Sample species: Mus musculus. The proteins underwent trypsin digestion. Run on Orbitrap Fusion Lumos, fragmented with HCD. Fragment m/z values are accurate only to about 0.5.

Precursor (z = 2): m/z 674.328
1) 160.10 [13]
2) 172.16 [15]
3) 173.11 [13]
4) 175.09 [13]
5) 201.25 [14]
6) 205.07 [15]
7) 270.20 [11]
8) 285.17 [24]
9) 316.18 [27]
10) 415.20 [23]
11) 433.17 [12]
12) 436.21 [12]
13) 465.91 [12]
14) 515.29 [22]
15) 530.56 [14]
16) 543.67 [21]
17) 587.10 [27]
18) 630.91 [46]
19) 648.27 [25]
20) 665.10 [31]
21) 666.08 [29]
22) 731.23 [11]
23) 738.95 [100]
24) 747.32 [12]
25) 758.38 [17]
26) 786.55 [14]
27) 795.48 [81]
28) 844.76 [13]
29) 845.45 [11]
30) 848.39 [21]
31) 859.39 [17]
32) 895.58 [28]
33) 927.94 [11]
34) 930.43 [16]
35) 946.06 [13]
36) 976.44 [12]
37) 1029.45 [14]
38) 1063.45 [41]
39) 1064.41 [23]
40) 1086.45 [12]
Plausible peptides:
1. NGLSQTVSQEER | firm, 99%
PTMs: none; Elemental formula: C53H90N18O23; Backbone bonds with an ion: 8 of 11; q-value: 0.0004; Species: Mus musculus; Precursor neutral mass: 1346.641 Da; Stretches of unproven order: N1-G2, S8-Q9
Marked peaks:
172.16  b2
175.09  y1
285.17  b3
415.20  y3-H2O
433.17  y3
648.27  y5
665.10  precursor-H2O^2
747.32  y6
848.39  y7
976.44  y8
1063.45  y9
1064.41  y9 M+1